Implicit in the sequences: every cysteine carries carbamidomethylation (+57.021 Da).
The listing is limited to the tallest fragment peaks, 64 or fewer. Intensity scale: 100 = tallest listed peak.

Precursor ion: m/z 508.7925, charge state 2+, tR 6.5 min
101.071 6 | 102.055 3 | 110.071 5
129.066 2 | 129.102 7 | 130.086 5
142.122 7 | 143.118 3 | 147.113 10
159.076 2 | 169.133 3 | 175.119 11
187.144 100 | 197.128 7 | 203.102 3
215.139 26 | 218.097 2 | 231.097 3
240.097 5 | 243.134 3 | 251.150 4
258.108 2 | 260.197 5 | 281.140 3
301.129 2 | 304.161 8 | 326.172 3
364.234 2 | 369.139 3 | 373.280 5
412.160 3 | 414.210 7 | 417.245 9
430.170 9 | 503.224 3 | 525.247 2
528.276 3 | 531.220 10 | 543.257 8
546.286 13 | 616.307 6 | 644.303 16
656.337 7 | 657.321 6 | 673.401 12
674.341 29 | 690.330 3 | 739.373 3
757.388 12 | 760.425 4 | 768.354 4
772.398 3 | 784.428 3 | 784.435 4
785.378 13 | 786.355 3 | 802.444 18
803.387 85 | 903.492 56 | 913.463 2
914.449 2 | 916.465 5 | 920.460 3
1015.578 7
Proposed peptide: ITEYHLLK
Confidence: almost certain, 99%
Mods: none
Elemental formula: C48H77N11O13
Calculated mass: 1015.5702 Da
Error: +0.2 ppm
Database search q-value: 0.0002
Neutral mass: 1015.570 Da
Residues whose order the peaks leave open: Y4-H5
Explained peaks:
147.11	y1 +K
260.20	y2 +L
373.28	y3 +L
673.40	y5 +YH
802.44	y6 +E
903.49	y7 +T
215.14	b2 +IT
644.30	b5 +EYH
757.39	b6 +L
129.10	y1-H2O
130.09	y1-NH3
784.44	y6-H2O
197.13	b2-H2O
326.17	b3-H2O
739.37	b6-H2O
187.14	a2
616.31	a5
203.10	int(TE-CO)
231.10	int(TE)
251.15	int(HL)
301.13	int(YH)
364.23	int(HLL)
412.16	int(EYH-H2O)
414.21	int(YHL)
430.17	int(EYH)
531.22	int(TEYH)
543.26	int(EYHL)
102.06	imm. E
110.07	imm. H

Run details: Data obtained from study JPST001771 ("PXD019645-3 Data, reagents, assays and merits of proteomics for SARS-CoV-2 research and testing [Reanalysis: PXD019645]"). The peptides result from digestion with trypsin. The instrument in this experiment was Orbitrap Fusion Lumos.